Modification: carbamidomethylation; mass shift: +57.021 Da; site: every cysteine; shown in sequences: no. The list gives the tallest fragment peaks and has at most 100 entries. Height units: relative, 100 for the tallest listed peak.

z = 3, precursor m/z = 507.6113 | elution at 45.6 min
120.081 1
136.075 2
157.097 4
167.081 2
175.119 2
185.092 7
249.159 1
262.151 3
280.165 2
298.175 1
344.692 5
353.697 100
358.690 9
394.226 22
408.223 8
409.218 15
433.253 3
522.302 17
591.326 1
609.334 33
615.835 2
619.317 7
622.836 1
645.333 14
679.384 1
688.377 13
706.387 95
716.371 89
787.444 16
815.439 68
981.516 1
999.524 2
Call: YLRPDAVPSIFSR
Chance of being right: 99%
Mass error: -1.7 ppm
Share of listed intensity explained: 98%
Bond coverage: 11 of 12
Observed mass: 1519.812 Da
Stretches of unproven order: P4-D5
Peak assignments:
175.12 → y(1)
262.15 → y(2)
409.22 → y(3)
522.30 → y(4)
609.33 → y(5)
706.39 → y(6)
353.70 → y(6)++
622.84 → y(11)++
679.38 → y(12)++
433.25 → b(3)
645.33 → b(5)
716.37 → b(6)
358.69 → b(6)++
815.44 → b(7)
408.22 → b(7)++
999.52 → b(9)
591.33 → y(5)-H2O
688.38 → y(6)-H2O
344.69 → y(6)-H2O++
787.44 → y(7)-H2O
394.23 → y(7)-H2O++
981.52 → b(9)-H2O
249.16 → a(2)
157.10 → int. PS-CO
167.08 → int. PS-H2O
185.09 → int. PS
280.17 → int. PSI-H2O
298.18 → int. PSI
120.08 → imm(F)
136.08 → imm(Y)

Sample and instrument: Conditions of this sample: run type: standard. Fragmented by HCD. Material: synthetic peptides.